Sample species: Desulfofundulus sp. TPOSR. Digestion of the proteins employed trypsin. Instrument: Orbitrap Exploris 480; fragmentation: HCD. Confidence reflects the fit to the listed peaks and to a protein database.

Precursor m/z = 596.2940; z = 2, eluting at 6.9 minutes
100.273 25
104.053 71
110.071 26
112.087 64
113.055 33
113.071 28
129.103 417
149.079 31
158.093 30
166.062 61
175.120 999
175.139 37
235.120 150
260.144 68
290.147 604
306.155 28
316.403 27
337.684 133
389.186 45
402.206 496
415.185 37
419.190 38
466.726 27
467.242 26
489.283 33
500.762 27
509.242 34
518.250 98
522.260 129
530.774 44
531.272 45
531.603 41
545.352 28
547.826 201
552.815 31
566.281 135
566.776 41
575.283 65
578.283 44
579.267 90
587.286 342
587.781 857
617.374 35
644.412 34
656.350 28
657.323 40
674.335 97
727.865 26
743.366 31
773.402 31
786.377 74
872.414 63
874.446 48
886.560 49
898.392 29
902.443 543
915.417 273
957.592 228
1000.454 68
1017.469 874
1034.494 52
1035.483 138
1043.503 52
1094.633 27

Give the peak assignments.
y1 at 175.120; y2 at 290.147; y3 at 419.190; y5^2+ at 337.684; y6^2+ at 402.206; y7^2+ at 466.726; y8^2+ at 530.774; b2 at 260.144; b3 at 389.186; b5 at 674.335; b6 at 773.402; b7 at 902.443; b8 at 1017.469; b8^2+ at 509.242; y1-NH3 at 158.093; y5-H2O at 656.350; y6-NH3 at 786.377; y7-NH3 at 915.417; y8-NH3^2+ at 522.260; b8-NH3 at 1000.454; a7 at 874.446; p-H2O^2+ at 587.286; p-NH3^2+ at 587.781; imm M at 104.053; imm R-NH3 at 112.087; y8^2+ M+1 at 531.272

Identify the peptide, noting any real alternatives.
MKEERVEDR 0.99

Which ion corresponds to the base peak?
Ion: y1. m/z: 175.120. Corresponds to the last residue (R), charge 1+.